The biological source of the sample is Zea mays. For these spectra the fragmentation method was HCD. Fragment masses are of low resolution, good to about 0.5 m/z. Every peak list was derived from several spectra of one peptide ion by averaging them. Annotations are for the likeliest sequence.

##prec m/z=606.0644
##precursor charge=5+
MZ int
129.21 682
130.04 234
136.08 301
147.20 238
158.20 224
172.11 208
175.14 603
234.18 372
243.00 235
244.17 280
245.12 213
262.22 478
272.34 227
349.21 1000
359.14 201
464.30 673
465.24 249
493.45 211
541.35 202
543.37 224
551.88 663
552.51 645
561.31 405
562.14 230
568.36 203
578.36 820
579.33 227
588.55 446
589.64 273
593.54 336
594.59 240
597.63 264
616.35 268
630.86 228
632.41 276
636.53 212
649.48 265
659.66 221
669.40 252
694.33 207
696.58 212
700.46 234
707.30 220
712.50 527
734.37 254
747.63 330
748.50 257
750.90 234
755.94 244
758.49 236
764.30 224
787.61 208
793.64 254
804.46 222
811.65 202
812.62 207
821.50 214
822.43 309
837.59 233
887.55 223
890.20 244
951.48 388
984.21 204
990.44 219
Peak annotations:
y1 +R	175.14
y2 +S	262.22
y3 +S	349.21
y4 +D	464.30
y5 +N	578.36
y6 +A	649.48
b2 +GA	129.21
b13^2+	707.30
b16^3+ +DLH	593.54
b21^3+	793.64
y2-H2O	244.17
y6-NH3	632.41
a3 or y1-NH3	158.20
y7 or b14^2+	764.30
imm. Y	136.08
y4 13C	465.24
y5 13C	579.33
Candidate peptides:
1. GAGNLDM(ox)HVYHNSDLHEINEDANDSSR (high)
Monoisotopic mass: 3025.2857 Da; Explained intensity: 36%; Backbone bonds with an ion: 9 of 26